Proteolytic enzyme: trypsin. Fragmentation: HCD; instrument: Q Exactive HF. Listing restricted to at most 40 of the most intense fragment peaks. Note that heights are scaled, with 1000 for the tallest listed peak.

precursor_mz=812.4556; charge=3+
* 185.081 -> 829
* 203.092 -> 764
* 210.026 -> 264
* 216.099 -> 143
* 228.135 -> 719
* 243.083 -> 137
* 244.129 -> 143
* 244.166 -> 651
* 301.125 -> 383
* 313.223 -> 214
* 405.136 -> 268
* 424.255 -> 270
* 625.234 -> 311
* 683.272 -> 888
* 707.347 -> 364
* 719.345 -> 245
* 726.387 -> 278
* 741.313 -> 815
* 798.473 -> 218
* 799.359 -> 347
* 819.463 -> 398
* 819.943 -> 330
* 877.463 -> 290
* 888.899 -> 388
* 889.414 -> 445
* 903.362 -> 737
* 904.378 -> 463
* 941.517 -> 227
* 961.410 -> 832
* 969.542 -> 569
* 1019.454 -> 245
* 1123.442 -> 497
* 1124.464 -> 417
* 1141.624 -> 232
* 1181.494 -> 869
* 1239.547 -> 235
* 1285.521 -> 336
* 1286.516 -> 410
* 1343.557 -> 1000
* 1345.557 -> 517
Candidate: AGVITLKDPTNALATPKDIASNPK
Chance of being right: 0.60
Close rivals: none of these (0.40)
Observed mass: 2434.345 Da
Interpreted peaks: b3 228.135; y2 244.166; y9 969.542; b5-18 424.255; y11 1141.624; b8 798.473